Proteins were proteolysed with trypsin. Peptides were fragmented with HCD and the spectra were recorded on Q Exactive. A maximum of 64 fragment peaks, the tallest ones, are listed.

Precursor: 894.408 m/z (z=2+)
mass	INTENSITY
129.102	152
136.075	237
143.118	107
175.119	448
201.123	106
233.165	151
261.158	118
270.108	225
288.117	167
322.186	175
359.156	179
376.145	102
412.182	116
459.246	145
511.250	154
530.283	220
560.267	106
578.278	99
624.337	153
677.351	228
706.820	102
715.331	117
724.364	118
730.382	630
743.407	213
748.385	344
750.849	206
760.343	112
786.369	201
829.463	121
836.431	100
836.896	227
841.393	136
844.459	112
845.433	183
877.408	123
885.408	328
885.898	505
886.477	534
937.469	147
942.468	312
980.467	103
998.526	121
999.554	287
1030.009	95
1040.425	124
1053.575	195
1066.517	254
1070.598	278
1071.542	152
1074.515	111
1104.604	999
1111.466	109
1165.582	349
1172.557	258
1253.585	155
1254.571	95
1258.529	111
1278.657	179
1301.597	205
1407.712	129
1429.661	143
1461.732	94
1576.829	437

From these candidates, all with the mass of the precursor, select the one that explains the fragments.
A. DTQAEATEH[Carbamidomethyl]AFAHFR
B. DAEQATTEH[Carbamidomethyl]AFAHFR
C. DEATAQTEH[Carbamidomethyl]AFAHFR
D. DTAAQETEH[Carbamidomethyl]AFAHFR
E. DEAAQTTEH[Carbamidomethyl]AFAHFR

DTAAQETEH[Carbamidomethyl]AFAHFR, candidate D. Matched b and y fragment ions: 13 for A, 12 for B, 12 for C, 19 for D and 12 for E.

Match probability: 0.90
Interpreted peaks: {"175.119": "y1 +R", "322.186": "y2 +F", "459.246": "y3 +H", "530.283": "y4 +A", "677.351": "y5 +F", "748.385": "y6 +A", "942.468": "y7 +H[Carbamidomethyl]", "1172.557": "y9 +TE", "1301.597": "y10 +E", "1429.661": "y11 +Q", "715.331": "y11^2", "750.849": "y12^2 +A", "786.369": "y13^2 +A", "836.896": "y14^2 +T", "288.117": "b3 +DTA", "359.156": "b4 +A", "1040.425": "b9", "1111.466": "b10 +A", "1258.529": "b11 +F", "706.820": "y11-NH3^2", "270.108": "b3-H2O", "885.408": "precursor-H2O^2", "885.898": "precursor-NH3^2"}